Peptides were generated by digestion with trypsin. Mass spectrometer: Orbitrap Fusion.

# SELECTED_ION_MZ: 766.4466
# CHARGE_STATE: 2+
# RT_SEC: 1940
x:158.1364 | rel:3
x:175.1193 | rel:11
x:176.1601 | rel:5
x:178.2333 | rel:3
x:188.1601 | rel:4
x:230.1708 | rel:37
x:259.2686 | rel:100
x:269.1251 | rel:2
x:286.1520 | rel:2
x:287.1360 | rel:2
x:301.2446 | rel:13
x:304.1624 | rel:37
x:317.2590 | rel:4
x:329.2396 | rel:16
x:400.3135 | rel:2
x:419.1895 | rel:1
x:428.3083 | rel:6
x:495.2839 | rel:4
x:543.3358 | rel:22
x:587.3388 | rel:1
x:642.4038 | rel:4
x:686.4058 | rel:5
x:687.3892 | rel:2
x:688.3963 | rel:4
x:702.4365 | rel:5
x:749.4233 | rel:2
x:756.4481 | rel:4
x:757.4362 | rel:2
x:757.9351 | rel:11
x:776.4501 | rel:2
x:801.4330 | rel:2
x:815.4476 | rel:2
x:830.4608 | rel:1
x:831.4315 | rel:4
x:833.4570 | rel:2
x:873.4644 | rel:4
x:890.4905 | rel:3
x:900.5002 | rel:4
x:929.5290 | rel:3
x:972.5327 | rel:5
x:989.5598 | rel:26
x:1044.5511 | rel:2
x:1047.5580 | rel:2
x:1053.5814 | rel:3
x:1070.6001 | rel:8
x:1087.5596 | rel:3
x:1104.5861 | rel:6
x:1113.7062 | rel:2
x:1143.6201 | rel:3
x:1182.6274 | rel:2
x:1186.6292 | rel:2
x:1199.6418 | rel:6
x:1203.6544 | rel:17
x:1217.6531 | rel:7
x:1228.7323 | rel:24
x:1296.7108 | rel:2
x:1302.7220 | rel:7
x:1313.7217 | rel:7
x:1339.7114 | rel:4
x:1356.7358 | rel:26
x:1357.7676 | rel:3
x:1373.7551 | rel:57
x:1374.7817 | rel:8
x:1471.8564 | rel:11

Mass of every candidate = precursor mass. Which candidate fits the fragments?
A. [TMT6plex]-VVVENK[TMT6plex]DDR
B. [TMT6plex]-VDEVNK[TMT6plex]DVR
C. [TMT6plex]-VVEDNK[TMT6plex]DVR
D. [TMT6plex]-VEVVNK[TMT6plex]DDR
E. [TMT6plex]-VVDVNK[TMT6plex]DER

E, peptide [TMT6plex]-VVDVNK[TMT6plex]DER. How many b and y ions match? 6 for A, 4 for B, 6 for C, 4 for D and 17 for E.

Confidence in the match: 99%
Annotation:
* 175.1193 = y1
* 230.1708 = whole tag
* 286.1520 = y2-H2O
* 287.1360 = y2-NH3
* 301.2446 = a1
* 304.1624 = y2
* 329.2396 = b1
* 400.3135 = a2
* 419.1895 = y3
* 428.3083 = b2
* 495.2839 = y6++
* 543.3358 = b3
* 587.3388 = NK[TMT6plex]D internal
* 642.4038 = b4
* 686.4058 = DVNK[TMT6plex] internal
* 756.4481 = b5
* 757.4362 = parent-H2O++
* 757.9351 = parent-NH3++
* 776.4501 = y4
* 873.4644 = y5-NH3
* 890.4905 = y5
* 972.5327 = y6-NH3
* 989.5598 = y6
* 1087.5596 = y7-NH3
* 1104.5861 = y7
* 1113.7062 = b6
* 1186.6292 = y8-NH3
* 1203.6544 = y8
* 1228.7323 = b7
* 1357.7676 = b8